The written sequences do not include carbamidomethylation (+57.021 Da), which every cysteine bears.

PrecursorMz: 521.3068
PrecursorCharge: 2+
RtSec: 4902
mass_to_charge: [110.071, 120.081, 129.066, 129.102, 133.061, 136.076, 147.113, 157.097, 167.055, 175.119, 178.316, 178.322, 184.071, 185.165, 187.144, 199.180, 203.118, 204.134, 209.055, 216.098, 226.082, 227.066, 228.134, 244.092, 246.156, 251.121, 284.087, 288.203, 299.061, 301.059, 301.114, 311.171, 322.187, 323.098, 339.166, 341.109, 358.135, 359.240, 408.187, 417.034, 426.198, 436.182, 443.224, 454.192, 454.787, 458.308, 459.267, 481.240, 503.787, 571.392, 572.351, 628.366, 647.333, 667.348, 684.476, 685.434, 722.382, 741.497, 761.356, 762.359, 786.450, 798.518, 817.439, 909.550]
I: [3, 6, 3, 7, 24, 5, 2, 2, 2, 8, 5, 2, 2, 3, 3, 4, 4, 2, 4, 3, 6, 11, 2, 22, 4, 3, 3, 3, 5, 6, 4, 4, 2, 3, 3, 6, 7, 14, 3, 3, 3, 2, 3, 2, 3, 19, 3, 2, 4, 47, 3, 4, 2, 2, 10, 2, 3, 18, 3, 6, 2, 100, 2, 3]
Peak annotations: 175.119 (y(1)) | 216.098 (a(2)) | 226.082 (b(2)-H2O) | 227.066 (b(2)-NH3) | 228.134 (int GGI) | 244.092 (b(2)) | 284.087 (b(3)-NH3) | 288.203 (y(2)) | 301.114 (b(3)) | 341.109 (b(4)-NH3) | 358.135 (b(4)) | 359.240 (y(3)) | 454.192 (b(5)-NH3) | 458.308 (y(4)) | 571.392 (y(5)) | 684.476 (y(6)) | 741.497 (y(7)) | 798.518 (y(8)) | 909.550 (y(9)-NH3)
Call: DQGGILVALR
Match confidence: 99%
Chemical formula: C45H80N14O14 | Monoisotopic mass: 1040.5978 Da | Precursor mass error: +1.2 ppm | Intensity explained: 63% | Bonds covered: 8 of 9 | Observed mass: 1040.599 Da | Order not fixed by the main ion series: D1-Q2

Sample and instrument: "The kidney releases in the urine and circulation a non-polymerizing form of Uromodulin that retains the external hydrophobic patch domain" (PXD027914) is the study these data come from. Recorded for this sample: organism: Homo sapiens; method: Orbitrap Fusion Lumos, trypsin digest, EThcD. The digest was prepared with trypsin. Precursor fragmentation: HCD.